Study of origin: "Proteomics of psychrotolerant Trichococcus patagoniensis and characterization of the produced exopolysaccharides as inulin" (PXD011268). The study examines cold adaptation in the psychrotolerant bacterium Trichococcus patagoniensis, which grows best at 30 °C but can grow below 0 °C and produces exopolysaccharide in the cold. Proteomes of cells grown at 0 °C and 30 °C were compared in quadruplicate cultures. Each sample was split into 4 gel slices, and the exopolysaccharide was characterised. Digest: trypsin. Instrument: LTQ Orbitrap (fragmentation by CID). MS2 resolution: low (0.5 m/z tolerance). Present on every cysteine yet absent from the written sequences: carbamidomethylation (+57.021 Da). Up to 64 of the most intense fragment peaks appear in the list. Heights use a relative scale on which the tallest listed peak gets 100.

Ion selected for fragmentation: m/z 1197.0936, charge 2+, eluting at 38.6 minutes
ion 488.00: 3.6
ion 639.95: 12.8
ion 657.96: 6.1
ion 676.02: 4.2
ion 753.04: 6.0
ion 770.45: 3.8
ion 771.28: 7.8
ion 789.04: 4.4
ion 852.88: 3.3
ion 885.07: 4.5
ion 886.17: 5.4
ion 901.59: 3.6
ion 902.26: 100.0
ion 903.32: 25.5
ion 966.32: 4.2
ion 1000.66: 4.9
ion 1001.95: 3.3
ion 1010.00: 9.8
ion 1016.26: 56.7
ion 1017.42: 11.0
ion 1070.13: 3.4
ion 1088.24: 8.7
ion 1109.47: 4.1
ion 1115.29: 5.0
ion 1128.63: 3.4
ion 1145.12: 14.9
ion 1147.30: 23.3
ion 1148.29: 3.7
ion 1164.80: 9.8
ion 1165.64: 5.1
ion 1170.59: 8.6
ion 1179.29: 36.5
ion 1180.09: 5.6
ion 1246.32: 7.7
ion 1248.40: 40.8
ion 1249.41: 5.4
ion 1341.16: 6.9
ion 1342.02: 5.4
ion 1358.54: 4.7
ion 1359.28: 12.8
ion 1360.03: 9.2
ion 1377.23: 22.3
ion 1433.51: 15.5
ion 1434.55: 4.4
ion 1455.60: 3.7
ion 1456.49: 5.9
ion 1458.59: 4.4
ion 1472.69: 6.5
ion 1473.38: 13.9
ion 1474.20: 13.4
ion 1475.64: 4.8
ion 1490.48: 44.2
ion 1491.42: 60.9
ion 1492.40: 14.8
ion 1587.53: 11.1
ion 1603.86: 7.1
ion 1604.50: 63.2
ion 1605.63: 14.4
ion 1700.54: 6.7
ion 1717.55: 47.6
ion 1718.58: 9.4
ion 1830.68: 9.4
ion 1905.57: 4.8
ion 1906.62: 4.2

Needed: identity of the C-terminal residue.
K, lysine.

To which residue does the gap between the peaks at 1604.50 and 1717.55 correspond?
A residue mass of 113.08, that of leucine or isoleucine (L/I), matches the observed gap of 113.05.

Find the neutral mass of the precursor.
It is 2392.173 Da, since (m/z − 1.00728) × 2 gives that value.

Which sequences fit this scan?
SMGVSTIINGGQTMNPSTEDILK
Confidence: 99%

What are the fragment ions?
488.00	y4
657.96	b7-H2O
676.02	b7
771.28	b8-H2O
789.04	b8
886.17	b9-NH3
902.26	y8
966.32	y18²⁺
1010.00	y19²⁺
1016.26	y9
1017.42	y9 iso1
1088.24	y21²⁺
1147.30	y10
1148.29	y10 iso1
1246.32	b13
1248.40	y11
1249.41	y11 iso1
1358.54	y12-H2O
1359.28	b14-H2O or y12-NH3
1433.51	y13
1434.55	y13 iso1
1473.38	b15-H2O or y14-NH3
1490.48	y14
1491.42	b15
1492.40	b15 iso1
1587.53	y15-NH3
1604.50	y15
1605.63	y15 iso1
1700.54	y16-NH3
1717.55	y16
1718.58	y16 iso1
1830.68	y17
1905.57	b19
1906.62	b19 iso1